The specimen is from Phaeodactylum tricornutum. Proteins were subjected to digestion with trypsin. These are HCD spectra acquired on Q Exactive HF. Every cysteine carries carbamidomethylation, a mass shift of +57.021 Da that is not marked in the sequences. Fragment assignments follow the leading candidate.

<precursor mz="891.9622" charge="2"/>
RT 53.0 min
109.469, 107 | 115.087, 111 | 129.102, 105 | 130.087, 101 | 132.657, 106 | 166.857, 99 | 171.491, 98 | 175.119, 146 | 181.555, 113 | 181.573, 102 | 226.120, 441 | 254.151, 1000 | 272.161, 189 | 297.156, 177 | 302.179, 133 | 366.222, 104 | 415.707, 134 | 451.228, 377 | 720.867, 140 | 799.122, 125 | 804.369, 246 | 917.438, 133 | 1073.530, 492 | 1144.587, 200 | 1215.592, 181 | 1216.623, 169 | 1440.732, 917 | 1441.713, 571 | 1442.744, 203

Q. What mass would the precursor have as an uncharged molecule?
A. 1781.910 Da, calculated as (m/z − 1.00728) × 2.

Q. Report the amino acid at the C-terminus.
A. The residue is arginine (R).

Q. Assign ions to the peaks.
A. 175.12 is y1, 451.23 is y3, 804.37 is y6, 917.44 is y7, 1073.53 is y9, 1144.59 is y10, 1215.59 is y11, 1440.73 is y13, 720.87 is y13++, 272.16 is b3, 254.15 is b3-H2O, 226.12 is int PQ, 297.16 is int APQ

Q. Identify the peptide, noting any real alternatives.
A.
#1 GTLAPQAAGVIHTDFER	confident

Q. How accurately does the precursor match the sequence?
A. From the calculated m/z, 891.9603, an error of +2.1 ppm follows.

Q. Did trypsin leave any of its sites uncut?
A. No.

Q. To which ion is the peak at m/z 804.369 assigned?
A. That's y6 at m/z 804.369, in other words the last 6 residues (HTDFER), charge 1+.

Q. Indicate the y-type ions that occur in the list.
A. y1, y3, y6, y7, y9, y10, y11 and y13.